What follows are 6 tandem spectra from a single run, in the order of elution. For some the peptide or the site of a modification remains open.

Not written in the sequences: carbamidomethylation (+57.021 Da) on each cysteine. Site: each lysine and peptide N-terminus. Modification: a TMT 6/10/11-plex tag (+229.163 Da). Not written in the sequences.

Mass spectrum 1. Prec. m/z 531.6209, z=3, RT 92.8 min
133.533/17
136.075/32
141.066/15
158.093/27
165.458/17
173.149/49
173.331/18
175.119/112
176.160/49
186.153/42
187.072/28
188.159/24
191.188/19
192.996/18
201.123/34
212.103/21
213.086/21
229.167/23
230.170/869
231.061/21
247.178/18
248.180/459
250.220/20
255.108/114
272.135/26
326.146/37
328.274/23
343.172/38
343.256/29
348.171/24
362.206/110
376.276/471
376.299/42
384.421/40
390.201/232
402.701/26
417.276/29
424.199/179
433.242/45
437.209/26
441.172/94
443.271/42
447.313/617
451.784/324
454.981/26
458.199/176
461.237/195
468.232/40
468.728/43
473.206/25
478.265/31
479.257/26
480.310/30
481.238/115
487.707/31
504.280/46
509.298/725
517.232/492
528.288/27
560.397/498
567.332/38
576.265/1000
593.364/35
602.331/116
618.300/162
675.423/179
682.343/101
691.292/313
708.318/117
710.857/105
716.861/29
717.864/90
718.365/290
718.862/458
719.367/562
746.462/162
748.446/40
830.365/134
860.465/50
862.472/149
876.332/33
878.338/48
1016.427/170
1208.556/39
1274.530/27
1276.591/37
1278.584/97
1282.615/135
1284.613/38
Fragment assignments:
376.276,y1 +K
447.313,y2 +A
560.397,y3 +L
675.423,y4 +D
746.462,y5 +A
451.784,y6++ +R
509.298,y7++ +D
602.331,y9++ +AD
390.201,b1 +C
461.237,b2 +A
576.265,b3 +D
691.292,b4 +D
424.199,b5++ +R
517.232,b7++ +AD
443.271,y6-NH3++
830.365,b5-NH3
1016.427,b7-NH3
362.206,a1
433.242,a2
187.072,AD internal
231.061,DD internal
272.135,DR internal
343.172,DRA internal
458.199,ADDR internal
230.170,intact tag
Sequences that fit:
#1 CADDRADLAK [confident, 99%]
Monoisotopic mass: 1591.8394 Da
Order not fixed by the main ion series: none

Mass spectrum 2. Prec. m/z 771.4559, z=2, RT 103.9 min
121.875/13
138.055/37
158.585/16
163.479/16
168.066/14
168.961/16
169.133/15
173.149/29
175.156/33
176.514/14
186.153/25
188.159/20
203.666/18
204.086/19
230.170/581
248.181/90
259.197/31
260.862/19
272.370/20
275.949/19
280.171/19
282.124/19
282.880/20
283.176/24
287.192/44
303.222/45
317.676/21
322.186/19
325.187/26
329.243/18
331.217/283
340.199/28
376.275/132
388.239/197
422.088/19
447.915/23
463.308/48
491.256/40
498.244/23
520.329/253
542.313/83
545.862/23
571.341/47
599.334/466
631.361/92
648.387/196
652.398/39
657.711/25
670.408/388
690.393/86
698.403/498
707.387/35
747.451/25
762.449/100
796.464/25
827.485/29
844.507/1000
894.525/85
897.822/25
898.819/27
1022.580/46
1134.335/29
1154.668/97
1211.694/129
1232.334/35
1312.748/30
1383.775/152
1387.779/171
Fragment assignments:
376.275,y1 +K
463.308,y2 +S
520.329,y3 +G
648.387,y4 +Q
747.451,y5 +V
844.507,y6 +P
1154.668,y10
1211.694,y11 +G
331.217,b1 +T
388.239,b2 +G
542.313,b4 +PG
599.334,b5 +G
698.403,b6 +V
894.525,b8 +PV
1022.580,b9 +Q
631.361,y4-NH3
827.485,y6-NH3
303.222,a1
571.341,a5
670.408,a6
762.449,precursor-H2O++
325.187,PVQ internal
230.170,intact tag
Sequences that fit:
#1 TGPGGVPVQGSK [confident, 99%]
Monoisotopic mass: 1540.8979 Da
Order not fixed by the main ion series: P3-G4

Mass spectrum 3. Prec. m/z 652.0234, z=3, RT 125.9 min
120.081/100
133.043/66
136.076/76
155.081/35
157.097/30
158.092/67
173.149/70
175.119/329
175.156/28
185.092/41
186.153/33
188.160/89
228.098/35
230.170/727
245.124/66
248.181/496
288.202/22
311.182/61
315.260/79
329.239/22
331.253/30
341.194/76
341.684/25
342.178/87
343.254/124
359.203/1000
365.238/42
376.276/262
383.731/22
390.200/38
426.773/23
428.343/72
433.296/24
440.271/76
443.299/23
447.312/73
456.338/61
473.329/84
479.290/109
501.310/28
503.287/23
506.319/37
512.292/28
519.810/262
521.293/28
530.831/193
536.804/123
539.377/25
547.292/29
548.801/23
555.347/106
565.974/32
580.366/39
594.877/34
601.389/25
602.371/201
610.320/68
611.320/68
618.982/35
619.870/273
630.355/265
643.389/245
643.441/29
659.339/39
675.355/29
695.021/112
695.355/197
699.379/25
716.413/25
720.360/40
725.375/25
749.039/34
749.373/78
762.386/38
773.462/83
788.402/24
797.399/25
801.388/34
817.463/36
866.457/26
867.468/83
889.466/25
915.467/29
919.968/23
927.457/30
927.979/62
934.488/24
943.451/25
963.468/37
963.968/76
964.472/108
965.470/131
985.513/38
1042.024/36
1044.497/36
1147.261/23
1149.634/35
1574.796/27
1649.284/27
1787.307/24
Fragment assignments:
376.276,y1 +K
602.371,y3 +PE
716.413,y4 +N
817.463,y5 +T
343.254,b1 +L
456.338,b2 +I
915.467,y6-NH3
797.399,y11-NH3++
539.377,b3-CH4SO
610.320,b8-H2O++
315.260,a1
428.343,a2
630.355,precursor-CH4SO+++
120.081,imm F
230.170,intact tag
Sequences that fit:
#1 LIM[Oxidation]RFDDTNPEK isolated at M+1 [likely, 75%]

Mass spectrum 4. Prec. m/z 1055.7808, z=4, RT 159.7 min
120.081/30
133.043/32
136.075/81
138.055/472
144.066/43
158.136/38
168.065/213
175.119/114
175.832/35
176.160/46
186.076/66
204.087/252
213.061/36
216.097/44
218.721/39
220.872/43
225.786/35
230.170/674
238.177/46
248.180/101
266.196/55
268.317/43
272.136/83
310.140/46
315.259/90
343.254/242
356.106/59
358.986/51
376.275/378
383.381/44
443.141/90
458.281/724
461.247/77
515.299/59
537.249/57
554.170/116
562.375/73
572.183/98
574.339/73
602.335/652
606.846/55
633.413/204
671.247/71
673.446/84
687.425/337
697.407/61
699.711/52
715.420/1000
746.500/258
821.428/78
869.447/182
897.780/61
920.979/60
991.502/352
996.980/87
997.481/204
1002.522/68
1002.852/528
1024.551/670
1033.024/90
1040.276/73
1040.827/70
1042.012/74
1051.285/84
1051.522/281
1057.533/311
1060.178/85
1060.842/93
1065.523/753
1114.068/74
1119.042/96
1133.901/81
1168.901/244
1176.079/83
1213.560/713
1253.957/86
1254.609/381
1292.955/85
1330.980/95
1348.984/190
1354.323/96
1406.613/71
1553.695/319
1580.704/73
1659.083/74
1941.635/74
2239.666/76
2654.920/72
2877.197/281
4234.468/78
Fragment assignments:
175.119,y1 +R
461.247,y4 +ATN
1213.560,y11
1553.695,y14 +PQD
996.980,y18++
1119.042,y20++ +ML
1065.523,y28+++
343.254,b1 +L
458.281,b2 +D
515.299,b3 +G
602.335,b4 +S
715.420,b5 +L
1024.551,b8 +PPD
869.447,b14++
1002.522,b25+++
272.136,y2-NH3
697.407,b5-H2O
315.259,a1
574.339,a4
687.425,a5
216.097,TN internal
310.140,PPD internal
133.043,imm C(cam)
136.075,imm Y
230.170,intact tag
997.481,y18++ M+1
1002.852,b25+++ M+1
Sequences that fit:
#1 LDGSLPPDSRLENNMLMLPSVRPQDAGTYVCTATNR isolated at M+2 [probable, 85%]
Monoisotopic mass: 4217.0870 Da
Order not fixed by the main ion series: P6-D8, S9-N14, M15-L16, M17-L18, P19-R22, P23-D25, A26-T32, A33-N35

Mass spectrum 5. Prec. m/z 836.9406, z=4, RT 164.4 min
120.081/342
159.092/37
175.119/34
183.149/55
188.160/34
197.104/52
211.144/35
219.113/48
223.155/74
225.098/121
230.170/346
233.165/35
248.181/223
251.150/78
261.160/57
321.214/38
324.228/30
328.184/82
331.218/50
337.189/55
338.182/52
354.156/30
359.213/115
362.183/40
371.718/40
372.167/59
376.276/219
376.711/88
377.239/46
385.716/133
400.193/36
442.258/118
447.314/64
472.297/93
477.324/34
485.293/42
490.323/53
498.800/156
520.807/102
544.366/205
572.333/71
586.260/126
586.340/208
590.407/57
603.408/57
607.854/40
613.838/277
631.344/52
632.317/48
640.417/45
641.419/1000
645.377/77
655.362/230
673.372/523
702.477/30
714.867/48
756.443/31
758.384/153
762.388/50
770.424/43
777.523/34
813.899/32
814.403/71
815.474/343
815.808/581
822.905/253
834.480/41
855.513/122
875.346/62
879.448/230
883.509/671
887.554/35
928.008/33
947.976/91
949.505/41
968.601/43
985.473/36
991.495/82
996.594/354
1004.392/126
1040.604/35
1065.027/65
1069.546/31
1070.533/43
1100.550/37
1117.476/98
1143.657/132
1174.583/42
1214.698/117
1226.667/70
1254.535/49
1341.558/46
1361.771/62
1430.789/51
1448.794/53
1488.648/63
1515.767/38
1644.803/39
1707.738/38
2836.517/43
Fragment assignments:
376.276,y1 +K
447.314,y2 +A
544.366,y3 +P
641.419,y4 +P
321.214,y4++
756.443,y5 +D
485.293,y7++ +GR
1040.604,y8 +A
520.807,y8++
1226.667,y10 +GE
613.838,y10++
714.867,y12++ +SD
1515.767,y13 +S
758.384,y13++
1644.803,y14 +E
822.905,y14++
879.448,y15++ +L
947.976,y16++ +H
632.317,y16+++
991.495,y17++ +S
1065.027,y18++ +F
1100.550,y19++ +A
359.213,b1 +E
472.297,b2 +L
586.340,b3 +N
673.372,b4 +S
770.424,b5 +P
883.509,b6 +I
996.594,b7 +L
1143.657,b8 +F
1214.698,b9 +A
1361.771,b10 +F
1448.794,b11 +S
813.899,y14-H2O++
655.362,b4-H2O
1430.789,b11-H2O
949.505,b15-NH3++
331.218,a1
645.377,a4
855.513,a6
968.601,a7
183.149,PI-CO internal
197.104,SH-CO internal
211.144,PI internal
219.113,FA internal
223.155,HL-CO internal
225.098,SH internal
233.165,LF-CO internal
251.150,HL internal
261.160,LF internal
324.228,PIL internal
338.182,SHL internal
354.156,FSH-H2O internal
372.167,FSH internal
400.193,AGRD internal
120.081,imm F
230.170,intact tag
814.403,y14-H2O++ M+1
Sequences that fit:
#1 ELNSPILFAFSHLESSDGEAGRDPPAK isolated at M+2 [confident, 99%]
Monoisotopic mass: 3341.7298 Da
Order not fixed by the main ion series: S16-D17, G18-E19, G21-R22

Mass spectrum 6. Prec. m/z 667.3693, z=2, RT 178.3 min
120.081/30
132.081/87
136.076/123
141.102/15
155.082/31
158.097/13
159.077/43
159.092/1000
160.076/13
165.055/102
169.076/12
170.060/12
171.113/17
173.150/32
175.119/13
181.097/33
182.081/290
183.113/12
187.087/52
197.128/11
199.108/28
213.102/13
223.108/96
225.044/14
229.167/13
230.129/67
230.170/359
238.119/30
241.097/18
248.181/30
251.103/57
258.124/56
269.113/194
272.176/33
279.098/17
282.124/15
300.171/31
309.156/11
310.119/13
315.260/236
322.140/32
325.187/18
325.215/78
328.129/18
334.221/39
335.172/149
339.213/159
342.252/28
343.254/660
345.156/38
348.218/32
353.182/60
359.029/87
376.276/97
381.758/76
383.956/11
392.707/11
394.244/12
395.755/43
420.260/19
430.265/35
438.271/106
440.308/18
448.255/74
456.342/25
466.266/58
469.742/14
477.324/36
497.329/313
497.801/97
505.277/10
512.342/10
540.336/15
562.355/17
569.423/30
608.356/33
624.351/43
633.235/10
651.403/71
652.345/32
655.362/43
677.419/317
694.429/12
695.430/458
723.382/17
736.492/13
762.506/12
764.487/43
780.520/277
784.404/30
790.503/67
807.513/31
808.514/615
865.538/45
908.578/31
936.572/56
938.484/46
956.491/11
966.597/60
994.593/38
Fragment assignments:
182.081,y1 +Y
269.113,y2 +S
343.254,b1 +L
440.308,b2 +P
497.329,b3 +G
695.430,b5 +PT
808.514,b6 +L
994.593,b7 +W
251.103,y2-H2O
322.140,y3-H2O
677.419,b5-H2O
790.503,b6-H2O
315.260,a1
780.520,a6
966.597,a7
155.082,PG internal
159.077,AS internal
171.113,PT-CO internal
181.097,PT-H2O internal
199.108,PT internal
230.129,WA-CO internal
258.124,WA internal
272.176,LW-CO internal
300.171,LW internal
345.156,WAS internal
353.182,PGPT internal
466.266,PGPTL internal
652.345,PGPTLW internal
136.076,imm Y
159.092,imm W
230.170,intact tag
Sequences that fit:
#1 LPGPTLWASY [confident, 99%]
Monoisotopic mass: 1332.7281 Da
Order not fixed by the main ion series: P4-T5

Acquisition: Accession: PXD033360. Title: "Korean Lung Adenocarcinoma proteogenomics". The sample under study is from Homo sapiens. The sample: material: lung tissue; clinical group: never-smoker lung adenocarcinoma without EGFR or ALK alteration; extract: tryptic peptides, high-pH reversed-phase fraction, global proteome; fraction: 23. The proteins were cleaved with trypsin. Instrument used: Q Exactive. Fragmentation used: HCD.